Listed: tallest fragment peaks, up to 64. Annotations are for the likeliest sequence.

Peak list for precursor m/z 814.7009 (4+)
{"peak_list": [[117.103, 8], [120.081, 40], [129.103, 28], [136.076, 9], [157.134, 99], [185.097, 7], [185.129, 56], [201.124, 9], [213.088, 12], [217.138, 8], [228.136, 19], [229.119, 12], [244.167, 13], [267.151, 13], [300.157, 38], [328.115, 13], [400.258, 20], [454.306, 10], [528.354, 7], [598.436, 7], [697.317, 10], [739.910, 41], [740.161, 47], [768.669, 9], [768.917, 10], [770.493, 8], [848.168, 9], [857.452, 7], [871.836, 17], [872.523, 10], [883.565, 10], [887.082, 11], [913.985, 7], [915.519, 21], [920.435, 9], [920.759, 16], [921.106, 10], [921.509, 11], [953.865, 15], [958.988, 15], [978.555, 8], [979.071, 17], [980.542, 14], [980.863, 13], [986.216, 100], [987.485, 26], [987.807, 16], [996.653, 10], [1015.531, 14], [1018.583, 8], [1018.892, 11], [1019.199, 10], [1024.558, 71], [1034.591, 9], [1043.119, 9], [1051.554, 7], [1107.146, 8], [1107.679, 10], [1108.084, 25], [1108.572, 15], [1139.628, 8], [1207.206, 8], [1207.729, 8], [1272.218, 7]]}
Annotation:
* 400.258 = y(4)
* 528.354 = y(5)
* 770.493 = y(7)
* 883.565 = y(8)
* 996.653 = y(9)
* 979.071 = y(17)(2+)
* 1043.119 = y(18)(2+)
* 1107.146 = y(19)(2+)
* 1207.206 = y(21)(2+)
* 848.168 = y(22)(3+)
* 871.836 = y(23)(3+)
* 915.519 = y(24)(3+)
* 953.865 = y(25)(3+)
* 986.216 = y(26)(3+)
* 739.910 = y(26)(4+)
* 1024.558 = y(27)(3+)
* 768.669 = y(27)(4+)
* 185.129 = b(2)
* 300.157 = b(3)
* 129.103 = y(1)-H2O
* 157.134 = a(2)
* 201.124 = internal TV
* 213.088 = internal DP
* 228.136 = internal VQ
* 229.119 = internal LD
* 328.115 = internal DPD
* 136.076 = Imm-Y
* 740.161 = y(26)(4+) M+1
* 768.917 = y(27)(4+) M+1
Proposed peptide: ALDPDMAETVQKYLEEQGIKIILEKPVGK
Match probability: 99%
Molecular formula: C146H243N35O46S
Mass error: +8.4 ppm
Share of listed intensity explained: 63%
Neutral mass: 3254.774 Da
Residues the ladder does not order: A1-L2, T9-V10, Y13-K20, L23-E24, P26-K29

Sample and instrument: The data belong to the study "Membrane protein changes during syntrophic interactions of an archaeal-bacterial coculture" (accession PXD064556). Species in the dataset: Nitratidesulfovibrio vulgaris str. Hildenborough and Methanococcus maripaludis S2. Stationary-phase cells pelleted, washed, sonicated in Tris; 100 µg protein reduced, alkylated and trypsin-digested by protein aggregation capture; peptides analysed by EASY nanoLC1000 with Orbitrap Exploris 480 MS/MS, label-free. Sample details: material: whole cells; medium: CCMA medium, anaerobic, 37 °C; time: stationary phase. The peptides come from proteins digested with trypsin. MS2 spectra: HCD, acquired on Orbitrap Exploris 480.